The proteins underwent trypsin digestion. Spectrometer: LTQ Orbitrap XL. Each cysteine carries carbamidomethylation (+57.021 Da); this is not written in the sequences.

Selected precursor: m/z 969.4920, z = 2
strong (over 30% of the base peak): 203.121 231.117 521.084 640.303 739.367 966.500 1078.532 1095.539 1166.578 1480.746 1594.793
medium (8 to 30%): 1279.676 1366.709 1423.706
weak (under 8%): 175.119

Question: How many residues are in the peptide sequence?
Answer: 19 amino acid residues.

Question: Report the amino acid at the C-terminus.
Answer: Residue: arginine (R).

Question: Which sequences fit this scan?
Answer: MVINGGSLAENLVGSSAYR
Probability correct: 99%

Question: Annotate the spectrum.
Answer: 175.119 -> y1, 203.121 -> a2, 231.117 -> b2, 640.303 -> y6, 739.367 -> y7, 966.500 -> y9, 1078.532 -> y10-NH3, 1095.539 -> y10, 1166.578 -> y11, 1279.676 -> y12, 1366.709 -> y13, 1423.706 -> y14, 1480.746 -> y15, 1594.793 -> y16

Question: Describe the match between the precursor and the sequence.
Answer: Against the calculated m/z of 969.4911, the error is +0.9 ppm.